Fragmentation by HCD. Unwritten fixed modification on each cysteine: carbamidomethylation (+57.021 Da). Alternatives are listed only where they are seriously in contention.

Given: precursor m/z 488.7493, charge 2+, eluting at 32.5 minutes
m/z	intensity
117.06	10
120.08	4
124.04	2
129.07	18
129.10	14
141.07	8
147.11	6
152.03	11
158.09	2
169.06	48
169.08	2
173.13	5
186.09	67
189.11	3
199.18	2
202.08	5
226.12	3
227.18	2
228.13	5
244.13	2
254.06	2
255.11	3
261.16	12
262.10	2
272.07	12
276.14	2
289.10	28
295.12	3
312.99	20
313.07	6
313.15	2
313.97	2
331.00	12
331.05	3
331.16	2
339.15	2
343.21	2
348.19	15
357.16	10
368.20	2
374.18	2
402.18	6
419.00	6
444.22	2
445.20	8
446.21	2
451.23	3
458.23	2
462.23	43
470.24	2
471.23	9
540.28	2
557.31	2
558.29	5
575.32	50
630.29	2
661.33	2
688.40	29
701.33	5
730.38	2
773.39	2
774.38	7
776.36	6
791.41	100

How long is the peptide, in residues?
Residues: 8.

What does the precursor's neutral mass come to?
The m/z less the proton mass (1.00728), all multiplied by 2, is 975.484 Da.

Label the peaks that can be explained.
129.10 -> y1-H2O | 147.11 -> y1 | 244.13 -> y2-NH3 | 261.16 -> y2 | 272.07 -> b2-NH3 | 289.10 -> b2 | 331.16 -> y3-NH3 | 348.19 -> y3 | 374.18 -> a3 | 402.18 -> b3 | 444.22 -> y4-H2O | 445.20 -> y4-NH3 | 462.23 -> y4 | 557.31 -> y5-H2O | 558.29 -> y5-NH3 | 575.32 -> y5 | 688.40 -> y6

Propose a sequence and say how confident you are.
QCIINSNK
Confidence: 99%
Close rivals: none found

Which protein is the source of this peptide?
Afamin (AFM, P43652), residues 312 to 319.

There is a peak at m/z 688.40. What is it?
The signal at m/z 688.40 corresponds to y6, namely the last 6 residues (IINSNK), charge 1+.

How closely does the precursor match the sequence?
We calculate m/z 488.7477, so the error is +3.4 ppm.